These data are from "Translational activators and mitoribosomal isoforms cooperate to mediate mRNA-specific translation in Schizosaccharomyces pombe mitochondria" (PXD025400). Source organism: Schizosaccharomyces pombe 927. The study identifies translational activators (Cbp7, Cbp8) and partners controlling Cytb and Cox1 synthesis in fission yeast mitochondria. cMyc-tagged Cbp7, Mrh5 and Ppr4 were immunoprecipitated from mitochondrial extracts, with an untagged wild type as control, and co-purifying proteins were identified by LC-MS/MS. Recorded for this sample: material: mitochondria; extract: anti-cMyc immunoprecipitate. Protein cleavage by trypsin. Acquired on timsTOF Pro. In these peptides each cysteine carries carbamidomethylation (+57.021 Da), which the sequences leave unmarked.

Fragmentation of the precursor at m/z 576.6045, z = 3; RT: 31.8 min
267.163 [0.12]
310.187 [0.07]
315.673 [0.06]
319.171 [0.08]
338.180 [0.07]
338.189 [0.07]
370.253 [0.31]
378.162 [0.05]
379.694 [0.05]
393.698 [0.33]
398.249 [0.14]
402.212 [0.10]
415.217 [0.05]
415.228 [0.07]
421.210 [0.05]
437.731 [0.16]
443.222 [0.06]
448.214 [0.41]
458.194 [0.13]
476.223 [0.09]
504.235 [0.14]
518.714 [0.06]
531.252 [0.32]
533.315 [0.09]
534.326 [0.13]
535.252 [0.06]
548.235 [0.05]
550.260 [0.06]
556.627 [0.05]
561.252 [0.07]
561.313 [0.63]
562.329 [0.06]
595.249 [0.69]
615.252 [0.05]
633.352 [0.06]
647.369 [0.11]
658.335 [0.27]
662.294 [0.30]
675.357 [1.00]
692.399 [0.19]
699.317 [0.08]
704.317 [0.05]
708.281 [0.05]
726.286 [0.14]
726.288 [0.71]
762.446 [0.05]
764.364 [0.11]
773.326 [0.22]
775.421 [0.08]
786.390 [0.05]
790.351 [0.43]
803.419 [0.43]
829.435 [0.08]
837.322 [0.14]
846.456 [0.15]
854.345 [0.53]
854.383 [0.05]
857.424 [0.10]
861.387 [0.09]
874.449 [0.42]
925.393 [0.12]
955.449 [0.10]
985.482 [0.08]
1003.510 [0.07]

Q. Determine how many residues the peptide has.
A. 15 residues.

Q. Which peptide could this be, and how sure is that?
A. IRGAYNQAQMM(+15.99)ESGR [0.98]

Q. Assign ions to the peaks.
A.
310.187	b3-NH3
319.171	y3
338.180	b6^2
370.253	a4
393.698	b7-NH3^2
398.249	b4
402.212	b7^2
437.731	b8^2
448.214	y4
518.714	y9-NH3^2
531.252	y5-CH4SO
533.315	a5
561.313	b5
595.249	y5
658.335	b6-NH3
662.294	y6-CH4SO
675.357	b6
708.281	y6-H2O
726.288	y6
775.421	a7
786.390	b7-NH3
790.351	y7-CH4SO
803.419	b7
837.322	y7-NH3
846.456	a8
854.345	y7
857.424	b8-NH3
861.387	y8-CH4SO
874.449	b8
925.393	y8
985.482	b9-NH3

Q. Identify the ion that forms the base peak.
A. The identity of the m/z 675.357 peak is b6: the first 6 residues (IRGAYN), charge 1+.

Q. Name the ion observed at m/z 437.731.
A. m/z 437.731: b8^2, the first 8 residues (IRGAYNQA), charge 2+.

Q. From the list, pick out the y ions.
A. y3, y4, y5, y6, y7 and y8.

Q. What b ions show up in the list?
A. b4, b5, b6, b7 and b8.